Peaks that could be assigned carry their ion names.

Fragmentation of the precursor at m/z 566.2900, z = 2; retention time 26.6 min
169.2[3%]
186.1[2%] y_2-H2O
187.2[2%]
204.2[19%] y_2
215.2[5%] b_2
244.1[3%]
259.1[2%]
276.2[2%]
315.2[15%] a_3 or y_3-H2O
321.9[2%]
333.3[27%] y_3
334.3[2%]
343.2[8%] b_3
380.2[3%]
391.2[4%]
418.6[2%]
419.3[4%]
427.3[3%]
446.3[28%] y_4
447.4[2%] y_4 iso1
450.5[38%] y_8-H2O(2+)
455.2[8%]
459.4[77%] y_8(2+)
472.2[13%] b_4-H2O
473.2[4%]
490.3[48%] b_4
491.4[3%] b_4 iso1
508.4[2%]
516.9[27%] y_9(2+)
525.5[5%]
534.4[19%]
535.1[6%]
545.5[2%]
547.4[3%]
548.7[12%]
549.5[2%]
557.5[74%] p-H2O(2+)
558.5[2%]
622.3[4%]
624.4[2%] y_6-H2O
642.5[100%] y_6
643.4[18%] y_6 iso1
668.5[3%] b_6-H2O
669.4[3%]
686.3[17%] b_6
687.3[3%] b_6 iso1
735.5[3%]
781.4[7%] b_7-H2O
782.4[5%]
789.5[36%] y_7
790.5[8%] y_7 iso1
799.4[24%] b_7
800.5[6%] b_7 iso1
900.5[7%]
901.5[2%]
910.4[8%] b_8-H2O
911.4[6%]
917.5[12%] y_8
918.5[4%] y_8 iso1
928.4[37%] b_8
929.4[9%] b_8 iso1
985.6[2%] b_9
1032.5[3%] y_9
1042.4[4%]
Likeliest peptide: VDQM[Oxidation]PVLEGK
Estimated probability: 0.99
PTMs: oxidation on M4; Formula: C48H82N12O17S; Precursor error: +1.1 ppm; Bond coverage: 8 of 9; Protein: Translation initiation factor IF-3 (infC, Q8AAP1); Organism: Bacteroides thetaiotaomicron; Observed mass: 1130.565 Da

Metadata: The sample under study is from Bacteroides thetaiotaomicron. Recorded for this sample: strain: 3731. The peptides come from proteins digested with trypsin. Mass spectrometer: LTQ Orbitrap Classic. Fragmentation method: CID. Fragment m/z values are accurate only to about 0.5.